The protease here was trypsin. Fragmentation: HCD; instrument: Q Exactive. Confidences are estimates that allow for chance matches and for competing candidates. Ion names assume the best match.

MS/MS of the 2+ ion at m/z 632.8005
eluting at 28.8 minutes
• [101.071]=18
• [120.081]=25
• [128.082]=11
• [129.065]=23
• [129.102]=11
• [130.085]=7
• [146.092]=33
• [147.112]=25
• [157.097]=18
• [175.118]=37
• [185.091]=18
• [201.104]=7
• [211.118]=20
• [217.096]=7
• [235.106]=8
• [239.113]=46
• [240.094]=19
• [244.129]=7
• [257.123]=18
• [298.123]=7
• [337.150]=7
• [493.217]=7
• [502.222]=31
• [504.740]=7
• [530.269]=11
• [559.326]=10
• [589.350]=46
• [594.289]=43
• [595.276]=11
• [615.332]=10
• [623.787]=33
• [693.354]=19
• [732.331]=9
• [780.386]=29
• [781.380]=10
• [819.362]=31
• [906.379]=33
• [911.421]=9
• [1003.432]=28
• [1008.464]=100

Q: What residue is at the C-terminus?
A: Arginine, R.

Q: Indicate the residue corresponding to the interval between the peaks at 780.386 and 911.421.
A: A difference of 131.035 is observed; it matches methionine (M), residue mass 131.040.

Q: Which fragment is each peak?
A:
- 101.071: a1
- 129.102: internal VG-CO
- 157.097: internal VG
- 175.118: y1
- 239.113: b2-H2O
- 240.094: b2-NH3
- 244.129: internal SVG
- 257.123: b2
- 337.150: b3-NH3
- 504.740: y10++
- 594.289: y6
- 623.787: p-H2O++
- 693.354: y7
- 780.386: y8
- 911.421: y9
- 1003.432: b10
- 1008.464: y10

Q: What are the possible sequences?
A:
#1 QQPMSVGSTSSR: firm, 99%